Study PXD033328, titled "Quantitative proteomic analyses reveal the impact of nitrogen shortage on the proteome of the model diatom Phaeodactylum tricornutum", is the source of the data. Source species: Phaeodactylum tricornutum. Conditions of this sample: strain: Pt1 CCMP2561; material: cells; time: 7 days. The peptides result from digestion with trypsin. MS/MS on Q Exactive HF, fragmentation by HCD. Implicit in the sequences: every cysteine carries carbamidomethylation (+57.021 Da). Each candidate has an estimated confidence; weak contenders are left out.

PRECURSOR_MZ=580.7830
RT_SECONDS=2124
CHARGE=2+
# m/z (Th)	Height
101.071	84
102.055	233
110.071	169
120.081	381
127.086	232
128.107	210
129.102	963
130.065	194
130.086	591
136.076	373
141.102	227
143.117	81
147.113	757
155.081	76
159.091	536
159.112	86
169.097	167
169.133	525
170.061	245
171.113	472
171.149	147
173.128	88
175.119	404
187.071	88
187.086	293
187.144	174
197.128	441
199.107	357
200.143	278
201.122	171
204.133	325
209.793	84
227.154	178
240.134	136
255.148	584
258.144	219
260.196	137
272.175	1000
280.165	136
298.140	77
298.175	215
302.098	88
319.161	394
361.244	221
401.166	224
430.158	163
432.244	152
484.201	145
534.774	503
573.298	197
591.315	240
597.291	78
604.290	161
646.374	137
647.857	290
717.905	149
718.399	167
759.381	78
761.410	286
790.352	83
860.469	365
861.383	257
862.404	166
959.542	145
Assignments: 147.113 (y1); 204.133 (y2); 319.161 (y3); 432.244 (y4); 604.290 (y6); 790.352 (y8); 861.383 (y9); 129.102 (y1-H2O); 130.086 (y1-NH3); 272.175 (a2); 401.166 (internal DGDI); 159.091 (imm(W))
Proposed sequence: WIAADGDIDGK (99%)
PTMs: none | Monoisotopic mass: 1159.5510 Da | Backbone bonds with an ion: 7 of 10 | Organism: Phaeodactylum tricornutum | Measured neutral mass: 1159.551 Da
Another precursor seems to contribute: TPVVDGEVTIK (2+), giving 199.107 (b2); 260.196 (y2); 298.175 (b3); 361.244 (y3); 646.374 (y6); 860.469 (y8); 959.542 (y9)